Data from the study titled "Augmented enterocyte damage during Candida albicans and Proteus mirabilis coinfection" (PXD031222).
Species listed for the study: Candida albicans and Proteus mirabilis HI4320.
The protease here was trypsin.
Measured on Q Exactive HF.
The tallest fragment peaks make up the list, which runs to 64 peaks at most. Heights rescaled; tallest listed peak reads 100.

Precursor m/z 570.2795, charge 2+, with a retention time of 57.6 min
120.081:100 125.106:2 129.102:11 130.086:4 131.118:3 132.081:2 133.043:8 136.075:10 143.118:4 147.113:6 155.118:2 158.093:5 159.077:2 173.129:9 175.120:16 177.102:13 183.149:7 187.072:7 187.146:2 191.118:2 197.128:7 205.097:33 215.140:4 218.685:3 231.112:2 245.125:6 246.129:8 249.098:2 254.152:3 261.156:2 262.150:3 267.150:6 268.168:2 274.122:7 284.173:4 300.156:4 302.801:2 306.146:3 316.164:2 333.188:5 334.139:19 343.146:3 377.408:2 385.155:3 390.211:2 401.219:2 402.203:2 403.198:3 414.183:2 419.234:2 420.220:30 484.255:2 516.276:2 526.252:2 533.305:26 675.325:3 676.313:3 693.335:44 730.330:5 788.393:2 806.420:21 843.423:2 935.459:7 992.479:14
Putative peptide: FGELC(cam)ISASR
Chance of being right: 99%
Mods: carbamidomethylation on C5
Intensity explained: 75%
Bond coverage: 9 of 9
Protein: DUF924 domain-containing protein (PMI1708, B4EZ05)
Location: 35-44
Organism: Proteus mirabilis
Residues the ladder does not order: none
Identified fragments:
120.081 100 imm. F
125.106 2 ?
129.102 11 ?
130.086 4 ?
131.118 3 ?
132.081 2 ?
133.043 8 imm. C(cam)
136.075 10 ?
143.118 4 ?
147.113 6 ?
155.118 2 ?
158.093 5 y(1)-NH3
159.077 2 internal-SA
173.129 9 ?
175.120 16 y(1)
177.102 13 a(2)
183.149 7 ?
187.072 7 internal-GE
187.146 2 ?
191.118 2 ?
197.128 7 ?
205.097 33 b(2)
215.140 4 ?
218.685 3 ?
231.112 2 ?
245.125 6 y(2)-NH3
246.129 8 internal-LC(cam)-CO
249.098 2 ?
254.152 3 ?
261.156 2 ?
262.150 3 y(2)
267.150 6 ?
268.168 2 ?
274.122 7 internal-LC(cam)
284.173 4 ?
300.156 4 internal-GEL
302.801 2 ?
306.146 3 a(3)
316.164 2 y(3)-NH3
333.188 5 y(3)
334.139 19 b(3)
343.146 3 ?
377.408 2 ?
385.155 3 ?
390.211 2 ?
401.219 2 ?
402.203 2 ?
403.198 3 y(4)-NH3
414.183 2 ?
419.234 2 ?
420.220 30 y(4)
484.255 2 ?
516.276 2 y(5)-NH3
526.252 2 ?
533.305 26 y(5)
675.325 3 y(6)-H2O
676.313 3 y(6)-NH3
693.335 44 y(6)
730.330 5 ?
788.393 2 ?
806.420 21 y(7)
843.423 2 ?
935.459 7 y(8)
992.479 14 y(9)